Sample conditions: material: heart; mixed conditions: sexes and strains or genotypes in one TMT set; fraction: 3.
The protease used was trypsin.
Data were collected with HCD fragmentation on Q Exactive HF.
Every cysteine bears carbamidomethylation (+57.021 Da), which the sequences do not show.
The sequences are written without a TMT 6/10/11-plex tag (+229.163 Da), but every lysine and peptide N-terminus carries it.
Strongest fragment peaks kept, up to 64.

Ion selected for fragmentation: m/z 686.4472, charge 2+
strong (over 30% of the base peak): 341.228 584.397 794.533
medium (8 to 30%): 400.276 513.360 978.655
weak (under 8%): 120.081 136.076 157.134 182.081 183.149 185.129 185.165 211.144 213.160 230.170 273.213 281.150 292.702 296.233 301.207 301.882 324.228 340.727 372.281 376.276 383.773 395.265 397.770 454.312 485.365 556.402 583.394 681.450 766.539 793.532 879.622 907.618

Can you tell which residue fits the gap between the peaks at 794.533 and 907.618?
For a gap of 113.085, the match is leucine or isoleucine (L/I), with residue mass 113.084.

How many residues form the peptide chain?
Residues: 11.

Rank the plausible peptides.
- AVLAPLIALVY: 99%

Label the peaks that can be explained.
182.081 -> y1 +Y, 281.150 -> y2 +V, 301.207 -> b1 +A, 400.276 -> b2 +V, 513.360 -> b3 +L, 584.397 -> b4 +A, 681.450 -> b5 +P, 794.533 -> b6 +L, 907.618 -> b7 +I, 978.655 -> b8 +A, 273.213 -> a1, 372.281 -> a2, 485.365 -> a3, 556.402 -> a4, 766.539 -> a6, 879.622 -> a7, 157.134 -> internal LA-CO, 183.149 -> internal PL-CO, 185.129 -> internal LA, 185.165 -> internal VL-CO, 211.144 -> internal PL, 213.160 -> internal VL, 324.228 -> internal PLI, 395.265 -> internal LAPL, 136.076 -> imm. Y, 230.170 -> tag ion

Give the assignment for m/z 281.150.
The peak at m/z 281.150 comes from y2, that is, the last 2 residues (VY), charge 1+.

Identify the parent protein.
Thioredoxin-related transmembrane protein 2 (Tmx2, Q9D710), residues 2 to 12.

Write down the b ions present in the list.
b1, b2, b3, b4, b5, b6, b7 and b8.

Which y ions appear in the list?
y1 and y2.